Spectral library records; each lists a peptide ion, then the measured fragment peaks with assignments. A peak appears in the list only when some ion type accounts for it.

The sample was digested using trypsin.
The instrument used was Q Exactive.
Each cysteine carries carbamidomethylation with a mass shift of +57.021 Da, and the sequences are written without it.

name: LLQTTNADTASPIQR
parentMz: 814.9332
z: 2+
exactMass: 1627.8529
m/z  Relative intensity  Ion
1072.54  1.000  y(10)
513.31  0.859  y(4)
772.43  0.799  y(7)
1173.59  0.705  y(11)
887.45  0.681  y(8)
1274.64  0.640  y(12)
199.18  0.638  a(2)
175.12  0.397  y(1)
958.49  0.349  b(9)
227.18  0.327  b(2)
600.35  0.245  y(5)
$$$$
Confidence in the match: 99%

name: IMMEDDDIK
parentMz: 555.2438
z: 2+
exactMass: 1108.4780
m/z  Relative intensity  Ion
217.14  1.000  a(2)
865.36  0.763  y(7)
260.20  0.452  y(2)
734.32  0.276  y(6)
997.42  0.271  y(8) isotope
996.41  0.249  y(8)
245.13  0.149  b(2)
375.23  0.091  y(3)
490.25  0.086  y(4)
$$$$
Confidence in the match: 99%

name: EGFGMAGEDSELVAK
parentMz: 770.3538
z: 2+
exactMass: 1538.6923
m/z  Relative intensity  Ion
120.08  1.000  imm. F
373.15  0.889  b(4)-H2O
1018.52  0.825  y(10)
947.48  0.735  y(9)
316.13  0.483  b(3)-H2O
218.15  0.400  y(2)
187.07  0.390  b(2)
1206.56  0.203  y(12)
129.10  0.193  y(1)-H2O
147.11  0.161  y(1)
929.45  0.128  y(9)-H2O
504.20  0.121  b(5)-H2O
761.40  0.118  y(7)
$$$$
Confidence in the match: 99%